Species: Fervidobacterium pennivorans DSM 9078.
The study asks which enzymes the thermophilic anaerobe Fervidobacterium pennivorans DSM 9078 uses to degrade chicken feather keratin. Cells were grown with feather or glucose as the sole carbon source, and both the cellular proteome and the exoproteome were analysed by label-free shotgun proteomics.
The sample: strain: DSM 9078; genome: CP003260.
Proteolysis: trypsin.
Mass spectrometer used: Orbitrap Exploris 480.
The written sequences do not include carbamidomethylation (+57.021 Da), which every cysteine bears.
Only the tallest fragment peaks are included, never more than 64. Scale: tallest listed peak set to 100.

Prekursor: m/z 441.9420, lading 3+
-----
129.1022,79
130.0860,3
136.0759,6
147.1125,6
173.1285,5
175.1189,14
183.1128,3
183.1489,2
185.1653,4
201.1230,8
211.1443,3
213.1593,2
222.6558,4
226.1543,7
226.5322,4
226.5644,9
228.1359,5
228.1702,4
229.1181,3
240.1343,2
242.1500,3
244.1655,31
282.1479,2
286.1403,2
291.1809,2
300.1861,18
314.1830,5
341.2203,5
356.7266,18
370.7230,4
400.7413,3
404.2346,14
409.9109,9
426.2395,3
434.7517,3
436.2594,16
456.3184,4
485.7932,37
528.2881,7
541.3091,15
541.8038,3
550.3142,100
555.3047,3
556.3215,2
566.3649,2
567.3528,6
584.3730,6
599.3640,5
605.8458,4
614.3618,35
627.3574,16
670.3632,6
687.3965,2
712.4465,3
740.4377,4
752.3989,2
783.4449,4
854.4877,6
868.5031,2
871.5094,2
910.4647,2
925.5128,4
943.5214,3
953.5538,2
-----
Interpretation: GKRGEVIQVLPK
Confidence in the match: 0.99
Lower-ranked matches: none close
PTMs: none
Elemental formula: C59H106N18O16
Precursor error: +0.6 ppm
Protein's organism: Fervidobacterium pennivorans
Marked peaks:
129.1022  y1-H2O
244.1655  y2
436.2594  precursor-NH3+++
627.3574  b6
528.2881  b5
226.1543  y2-H2O
147.1125  y1
567.3528  y5-NH3
584.3730  y5
599.3640  a6
314.1830  b6++
740.4377  b7
456.3184  y4
370.7230  b7++
434.7517  b8++
130.0860  y1-NH3
426.2395  b8-NH3++
712.4465  a7
868.5031  b8